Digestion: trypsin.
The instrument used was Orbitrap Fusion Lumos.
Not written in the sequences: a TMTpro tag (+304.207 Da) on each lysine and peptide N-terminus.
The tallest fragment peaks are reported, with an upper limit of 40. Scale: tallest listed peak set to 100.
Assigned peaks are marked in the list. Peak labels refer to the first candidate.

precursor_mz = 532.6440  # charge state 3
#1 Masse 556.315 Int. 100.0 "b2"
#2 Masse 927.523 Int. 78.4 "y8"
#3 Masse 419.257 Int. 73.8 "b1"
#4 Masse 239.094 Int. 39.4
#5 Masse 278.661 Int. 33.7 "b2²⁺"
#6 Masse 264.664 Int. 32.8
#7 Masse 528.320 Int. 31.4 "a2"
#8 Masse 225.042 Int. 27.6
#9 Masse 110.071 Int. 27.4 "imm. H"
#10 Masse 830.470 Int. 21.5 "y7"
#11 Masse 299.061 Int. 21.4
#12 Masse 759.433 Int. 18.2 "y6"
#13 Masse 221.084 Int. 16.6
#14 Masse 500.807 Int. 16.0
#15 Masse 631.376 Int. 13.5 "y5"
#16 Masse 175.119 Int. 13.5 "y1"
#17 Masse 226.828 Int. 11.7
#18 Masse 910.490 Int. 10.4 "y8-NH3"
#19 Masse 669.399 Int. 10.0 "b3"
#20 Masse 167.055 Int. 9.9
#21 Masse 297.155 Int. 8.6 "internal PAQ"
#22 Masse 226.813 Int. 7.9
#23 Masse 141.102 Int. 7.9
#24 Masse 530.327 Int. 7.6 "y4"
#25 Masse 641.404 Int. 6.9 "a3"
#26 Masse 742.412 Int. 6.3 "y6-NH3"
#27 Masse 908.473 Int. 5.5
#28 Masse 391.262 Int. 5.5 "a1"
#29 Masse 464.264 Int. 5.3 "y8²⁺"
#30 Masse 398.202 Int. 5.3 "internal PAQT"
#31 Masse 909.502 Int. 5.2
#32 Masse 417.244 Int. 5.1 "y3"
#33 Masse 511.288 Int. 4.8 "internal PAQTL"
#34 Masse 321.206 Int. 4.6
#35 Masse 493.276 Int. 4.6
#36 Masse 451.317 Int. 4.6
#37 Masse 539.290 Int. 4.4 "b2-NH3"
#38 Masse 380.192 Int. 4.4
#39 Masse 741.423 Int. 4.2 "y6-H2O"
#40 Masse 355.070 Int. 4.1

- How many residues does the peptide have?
  The peptide is 11 residues long.

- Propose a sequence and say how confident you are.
  1) NHIPAQTLIER (prob. 0.99)

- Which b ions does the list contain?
  b1, b2 and b3.

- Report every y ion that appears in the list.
  y1, y3, y4, y5, y6, y7 and y8.

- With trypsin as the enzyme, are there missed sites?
  No.

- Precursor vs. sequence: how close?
  We calculate m/z 532.6445, so the error is -0.9 ppm.